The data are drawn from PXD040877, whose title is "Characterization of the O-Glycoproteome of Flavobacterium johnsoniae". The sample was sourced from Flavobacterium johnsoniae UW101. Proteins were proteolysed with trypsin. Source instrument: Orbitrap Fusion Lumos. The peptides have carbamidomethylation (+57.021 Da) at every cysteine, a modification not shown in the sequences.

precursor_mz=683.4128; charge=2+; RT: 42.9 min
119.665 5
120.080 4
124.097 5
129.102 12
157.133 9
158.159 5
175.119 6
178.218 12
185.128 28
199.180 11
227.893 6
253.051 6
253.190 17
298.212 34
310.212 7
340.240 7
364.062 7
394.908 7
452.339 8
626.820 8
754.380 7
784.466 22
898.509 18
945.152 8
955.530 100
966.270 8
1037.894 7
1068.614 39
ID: IAIIGGGPGGLTLAR
Confidence: probable
Mods: none; Error: -2.1 ppm; Explained intensity: 62%; Bond coverage: 6 of 14; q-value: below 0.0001; Source protein: Flavin-dependent monooxygenase (Fjoh_2826, A5FG19); Species: Flavobacterium johnsoniae; Order not fixed by the main ion series: I1-A2, P8-A14
Explained peaks:
119.665 5 unknown
120.080 4 unknown
124.097 5 unknown
129.102 12 unknown
157.133 9 a2
158.159 5 unknown
175.119 6 y1
178.218 12 unknown
185.128 28 b2
199.180 11 unknown
227.893 6 unknown
253.051 6 unknown
253.190 17 unknown
298.212 34 b3
310.212 7 unknown
340.240 7 unknown
364.062 7 unknown
394.908 7 unknown
452.339 8 unknown
626.820 8 unknown
754.380 7 unknown
784.466 22 y8
898.509 18 y10
945.152 8 unknown
955.530 100 y11
966.270 8 unknown
1037.894 7 unknown
1068.614 39 y12